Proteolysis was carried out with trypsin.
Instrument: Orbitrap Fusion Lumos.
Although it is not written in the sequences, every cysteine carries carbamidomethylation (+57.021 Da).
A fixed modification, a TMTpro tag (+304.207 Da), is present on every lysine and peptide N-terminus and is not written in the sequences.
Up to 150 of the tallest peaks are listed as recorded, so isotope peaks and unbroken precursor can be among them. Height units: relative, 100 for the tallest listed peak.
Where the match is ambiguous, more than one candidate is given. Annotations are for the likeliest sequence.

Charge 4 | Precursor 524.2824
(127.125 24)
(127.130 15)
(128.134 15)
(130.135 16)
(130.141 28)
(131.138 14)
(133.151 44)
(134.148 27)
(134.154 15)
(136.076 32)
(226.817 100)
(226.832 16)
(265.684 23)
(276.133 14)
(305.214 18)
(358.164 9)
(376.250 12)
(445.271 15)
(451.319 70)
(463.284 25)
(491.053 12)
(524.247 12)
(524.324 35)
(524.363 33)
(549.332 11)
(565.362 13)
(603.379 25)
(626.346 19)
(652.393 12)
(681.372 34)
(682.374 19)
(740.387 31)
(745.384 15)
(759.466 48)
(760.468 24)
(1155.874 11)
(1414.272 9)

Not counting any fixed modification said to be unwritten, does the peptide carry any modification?
No, there is none to report.

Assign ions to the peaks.
451.319: y1 +K
565.362: y2 +N
652.393: y3 +S
376.250: b1 +A
463.284: b2 +S
626.346: b3 +Y
740.387: b4 +N
445.271: b2-H2O
276.133: GAF internal
136.076: immonium Y
305.214: tag ion
127.125: reporter ion
127.130: reporter ion
128.134: reporter ion
130.135: reporter ion
130.141: reporter ion
131.138: reporter ion
133.151: reporter ion
134.148: reporter ion
134.154: reporter ion

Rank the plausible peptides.
ASYNVEGAFQASNK [very strong, 99%]

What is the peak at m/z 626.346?
Peak m/z 626.346 -> b3: the first 3 residues (ASY), charge 1+.

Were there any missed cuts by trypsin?
Zero.